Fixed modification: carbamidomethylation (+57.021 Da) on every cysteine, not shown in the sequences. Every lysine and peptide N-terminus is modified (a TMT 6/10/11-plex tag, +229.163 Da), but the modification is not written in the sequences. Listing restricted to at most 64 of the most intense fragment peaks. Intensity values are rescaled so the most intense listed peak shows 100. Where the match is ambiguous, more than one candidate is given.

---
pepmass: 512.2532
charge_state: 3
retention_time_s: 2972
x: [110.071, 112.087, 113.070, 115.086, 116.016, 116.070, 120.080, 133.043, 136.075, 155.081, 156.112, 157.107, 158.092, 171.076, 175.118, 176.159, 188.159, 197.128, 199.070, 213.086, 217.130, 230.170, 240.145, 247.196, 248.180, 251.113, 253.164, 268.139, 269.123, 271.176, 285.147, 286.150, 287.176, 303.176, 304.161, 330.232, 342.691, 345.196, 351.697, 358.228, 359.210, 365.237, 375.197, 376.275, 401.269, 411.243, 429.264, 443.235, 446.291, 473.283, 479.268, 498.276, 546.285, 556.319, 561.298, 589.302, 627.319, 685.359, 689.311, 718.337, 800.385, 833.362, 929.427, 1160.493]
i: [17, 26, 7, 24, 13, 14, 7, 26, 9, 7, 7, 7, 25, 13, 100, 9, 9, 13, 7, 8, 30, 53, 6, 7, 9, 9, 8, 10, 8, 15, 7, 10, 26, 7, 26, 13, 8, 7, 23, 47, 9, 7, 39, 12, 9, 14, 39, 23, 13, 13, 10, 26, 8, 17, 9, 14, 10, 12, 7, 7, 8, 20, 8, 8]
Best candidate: QACEDELRER, probability 0.99
PTMs: only the fixed ones | Molecular formula: C58[13C]4H104N19[15N]O23S | Calculated mass: 1533.7408 Da | Mass error: -2.0 ppm | Share of listed intensity explained: 54% | Bond coverage: 7 of 9 | Protein match: E3 ubiquitin-protein ligase BRE1B (RNF40, O75150) | Residues: 67-76 | Protein's organism: Homo sapiens | Measured neutral mass: 1533.738 Da | Residues whose order the peaks leave open: C3-E4, L7-R8
Matched peaks:
175.118	y1
304.161	y2
287.176	y4++
351.697	y5++
358.228	b1
429.264	b2
718.337	b4
833.362	b5
157.107	y1-H2O
158.092	y1-NH3
286.150	y2-H2O
443.235	y3-NH3
556.319	y4-NH3
685.359	y5-NH3
342.691	y5-H2O++
800.385	y6-NH3
929.427	y7-NH3
1160.493	y9-NH3
330.232	a1
401.269	a2
561.298	a3
112.087	immonium R-NH3
133.043	immonium C(cam)
230.170	tag ion

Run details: Source organism: Homo sapiens. The study asks how pancreatic cancer cells adapt to pharmacologic inhibition of the amino acid transporter LAT1. MIA PaCa-2 cells were treated with the LAT1 inhibitor JPH203, and a second experiment combined it with the AKT inhibitor MK-2206. Each experiment is one TMT-multiplexed set: the phosphoproteomics set was enriched by IMAC and run as several fractions, and the combination set was run as two runs. Conditions of this sample: strain: MIA PaCa-2; material: cells. The proteins underwent trypsin digestion. Instrument of acquisition: Q Exactive.